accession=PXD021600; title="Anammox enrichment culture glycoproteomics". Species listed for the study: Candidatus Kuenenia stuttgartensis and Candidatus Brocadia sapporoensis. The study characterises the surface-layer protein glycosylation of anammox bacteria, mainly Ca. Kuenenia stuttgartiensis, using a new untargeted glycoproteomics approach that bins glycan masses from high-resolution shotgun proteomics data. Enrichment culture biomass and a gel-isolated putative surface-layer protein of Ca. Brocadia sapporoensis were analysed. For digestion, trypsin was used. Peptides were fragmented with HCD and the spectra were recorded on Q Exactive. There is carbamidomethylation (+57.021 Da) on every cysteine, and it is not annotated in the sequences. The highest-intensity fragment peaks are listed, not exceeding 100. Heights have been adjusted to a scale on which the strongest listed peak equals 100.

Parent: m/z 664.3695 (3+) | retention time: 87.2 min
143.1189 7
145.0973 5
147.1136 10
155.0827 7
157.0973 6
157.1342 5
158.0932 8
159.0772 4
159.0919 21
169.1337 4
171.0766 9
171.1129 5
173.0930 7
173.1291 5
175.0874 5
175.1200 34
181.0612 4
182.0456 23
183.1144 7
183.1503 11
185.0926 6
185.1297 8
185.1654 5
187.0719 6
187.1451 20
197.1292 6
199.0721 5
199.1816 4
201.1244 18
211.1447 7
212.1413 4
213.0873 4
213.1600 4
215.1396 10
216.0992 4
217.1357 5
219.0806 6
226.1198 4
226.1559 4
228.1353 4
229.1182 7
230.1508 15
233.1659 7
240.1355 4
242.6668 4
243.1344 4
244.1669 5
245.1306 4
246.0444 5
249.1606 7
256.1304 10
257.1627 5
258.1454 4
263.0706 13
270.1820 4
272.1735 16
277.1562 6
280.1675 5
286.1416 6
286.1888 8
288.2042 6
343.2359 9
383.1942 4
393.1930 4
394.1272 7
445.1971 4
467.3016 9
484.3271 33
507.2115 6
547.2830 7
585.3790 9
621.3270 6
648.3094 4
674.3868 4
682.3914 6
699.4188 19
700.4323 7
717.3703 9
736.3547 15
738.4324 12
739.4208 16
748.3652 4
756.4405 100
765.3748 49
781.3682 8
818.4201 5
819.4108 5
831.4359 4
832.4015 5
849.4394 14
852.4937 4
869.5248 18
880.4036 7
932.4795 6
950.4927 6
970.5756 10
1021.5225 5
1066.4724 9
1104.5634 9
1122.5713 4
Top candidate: TKIYDDITATIGNTPLVR - almost certain, 99%
PTMs: none; Molecular formula: C88H147N23O29; Theoretical neutral mass: 1990.0735 Da; Matched intensity: 58%; Bonds covered: 13 of 17; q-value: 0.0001; Protein match: cysteine synthase (cysK, Q1Q2R6); Protein's organism: Kuenenia stuttgartiensis; Precursor neutral mass: 1990.087 Da; Residues the ladder does not order: T1-K2, Y4-D5, P15-V17
Fragment assignments: y_1 at 175.1200; y_4 at 484.3271; y_4²⁺ at 242.6668; y_5 at 585.3790; y_6 at 699.4188; y_7 at 756.4405; y_8 at 869.5248; y_9 at 970.5756; b_2 at 230.1508; b_3 at 343.2359; b_5 at 621.3270; b_6 at 736.3547; b_7 at 849.4394; b_8 at 950.4927; b_9 at 1021.5225; b_10 at 1122.5713; y_1-NH3 at 158.0932; y_2-NH3 at 257.1627; y_4-NH3 at 467.3016; y_6-NH3 at 682.3914; y_7-H2O at 738.4324; y_7-NH3 at 739.4208; y_8-NH3 at 852.4937; b_2-H2O at 212.1413; b_7-H2O at 831.4359; b_8-H2O at 932.4795; b_10-H2O at 1104.5634; int. IG-CO at 143.1189; int. TA-CO at 145.0973; int. TA-H2O at 155.0827; int. IG at 171.1129; int. TA at 173.0930; int. PL-CO at 183.1503; int. LV-CO at 185.1654; int. IT-CO at 187.1451; int. IT-H2O at 197.1292; int. DI-CO at 201.1244; int. PL at 211.1447; int. LV at 213.1600; int. IT at 215.1396; int. NT at 216.0992; int. DI at 229.1182; int. IY-CO at 249.1606; int. IY at 277.1562; int. YDD at 394.1272; int. DDIT at 445.1971; int. IYDD at 507.2115